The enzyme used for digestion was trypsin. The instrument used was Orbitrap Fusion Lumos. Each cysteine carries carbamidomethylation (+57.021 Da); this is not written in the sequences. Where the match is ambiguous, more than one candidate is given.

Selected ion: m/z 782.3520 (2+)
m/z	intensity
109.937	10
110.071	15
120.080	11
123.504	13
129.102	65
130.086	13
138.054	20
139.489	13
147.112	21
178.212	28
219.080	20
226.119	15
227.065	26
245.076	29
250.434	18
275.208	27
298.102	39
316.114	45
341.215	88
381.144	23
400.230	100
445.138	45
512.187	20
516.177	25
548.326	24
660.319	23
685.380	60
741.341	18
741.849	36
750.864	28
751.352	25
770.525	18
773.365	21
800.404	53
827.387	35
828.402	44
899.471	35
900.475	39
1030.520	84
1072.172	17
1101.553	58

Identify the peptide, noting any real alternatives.
EDAM[+15.9949]AMVDHCLKK - 99%

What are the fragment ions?
- H immonium, 110.071
- y1-H2O, 129.102
- y1-NH3, 130.086
- y1, 147.112
- int AM[+15.9949], 219.080
- b2-H2O, 227.065
- b2, 245.076
- y2, 275.208
- b3-H2O, 298.102
- b3, 316.114
- b4-H2O, 445.138
- b5-H2O, 516.177
- y4, 548.326
- y11²⁺, 660.319
- y5, 685.380
- y6, 800.404
- y7, 899.471
- y7 isotope, 900.475
- y8, 1030.520
- y9, 1101.553

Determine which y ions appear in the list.
y1, y2, y4, y5, y6, y7, y8, y9 and y11.

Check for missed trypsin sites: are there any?
Yes; the enzyme missed 1, after K12.

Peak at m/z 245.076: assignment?
For m/z 245.076, the assignment is b2: the first 2 residues (ED), charge 1+.

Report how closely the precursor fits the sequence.
The calculated m/z equals 782.3518; accordingly, the error equals +0.2 ppm.